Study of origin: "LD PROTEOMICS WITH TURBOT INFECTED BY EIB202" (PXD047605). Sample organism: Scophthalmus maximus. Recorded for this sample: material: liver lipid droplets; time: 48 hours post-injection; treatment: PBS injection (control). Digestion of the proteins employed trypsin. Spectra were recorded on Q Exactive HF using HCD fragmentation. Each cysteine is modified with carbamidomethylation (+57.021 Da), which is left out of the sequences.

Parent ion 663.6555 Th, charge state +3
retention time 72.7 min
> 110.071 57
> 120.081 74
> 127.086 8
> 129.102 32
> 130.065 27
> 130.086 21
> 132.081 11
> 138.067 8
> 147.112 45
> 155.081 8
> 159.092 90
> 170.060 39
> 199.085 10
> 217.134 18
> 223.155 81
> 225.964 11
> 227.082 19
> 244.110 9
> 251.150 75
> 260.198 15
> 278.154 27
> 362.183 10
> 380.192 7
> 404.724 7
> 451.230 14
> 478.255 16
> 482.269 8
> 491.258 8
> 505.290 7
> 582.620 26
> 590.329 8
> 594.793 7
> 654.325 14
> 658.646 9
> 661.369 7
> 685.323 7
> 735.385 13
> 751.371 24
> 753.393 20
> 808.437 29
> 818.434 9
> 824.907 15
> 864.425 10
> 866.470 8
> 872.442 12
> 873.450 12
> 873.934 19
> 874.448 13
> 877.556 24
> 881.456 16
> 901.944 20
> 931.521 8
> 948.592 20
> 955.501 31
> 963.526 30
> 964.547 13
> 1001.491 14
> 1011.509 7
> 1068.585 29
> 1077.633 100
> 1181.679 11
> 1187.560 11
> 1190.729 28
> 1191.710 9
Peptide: WGPFSNLWEHNMLVMK (firm, 99%)
Elemental formula: C93H133N23O22S2
Precursor mass error: +0.5 ppm
Explained intensity: 38%
Bond coverage: 10 of 15
Precursor neutral mass: 1987.945 Da
Order not fixed by the main ion series: S5-L7, N11-V14
Matched peaks:
> 110.071 57 = immonium H
> 120.081 74 = immonium F
> 127.086 8 = unknown
> 129.102 32 = y1-H2O
> 130.065 27 = unknown
> 130.086 21 = y1-NH3
> 132.081 11 = unknown
> 138.067 8 = unknown
> 147.112 45 = y1
> 155.081 8 = unknown
> 159.092 90 = immonium W
> 170.060 39 = unknown
> 199.085 10 = unknown
> 217.134 18 = unknown
> 223.155 81 = unknown
> 225.964 11 = unknown
> 227.082 19 = unknown
> 244.110 9 = b2
> 251.150 75 = unknown
> 260.198 15 = unknown
> 278.154 27 = y2
> 362.183 10 = unknown
> 380.192 7 = unknown
> 404.724 7 = unknown
> 451.230 14 = unknown
> 478.255 16 = unknown
> 482.269 8 = unknown
> 491.258 8 = unknown
> 505.290 7 = unknown
> 582.620 26 = y14+++
> 590.329 8 = unknown
> 594.793 7 = unknown
> 654.325 14 = unknown
> 658.646 9 = unknown
> 661.369 7 = unknown
> 685.323 7 = unknown
> 735.385 13 = y6
> 751.371 24 = y12++
> 753.393 20 = unknown
> 808.437 29 = unknown
> 818.434 9 = unknown
> 824.907 15 = y13++
> 864.425 10 = y14-H2O++
> 866.470 8 = unknown
> 872.442 12 = y7
> 873.450 12 = y7 M+1
> 873.934 19 = unknown
> 874.448 13 = y7 M+2
> 877.556 24 = unknown
> 881.456 16 = unknown
> 901.944 20 = y15++
> 931.521 8 = unknown
> 948.592 20 = unknown
> 955.501 31 = unknown
> 963.526 30 = unknown
> 964.547 13 = unknown
> 1001.491 14 = y8
> 1011.509 7 = unknown
> 1068.585 29 = unknown
> 1077.633 100 = unknown
> 1181.679 11 = unknown
> 1187.560 11 = y9
> 1190.729 28 = unknown
> 1191.710 9 = unknown
Likely interfering peptide: KYSQFINFPIYVWASK/3 at m/z 664.35, with y5 = 590.33, b5 = 654.33, y6 = 753.39, b7 = 881.46, y8 = 963.53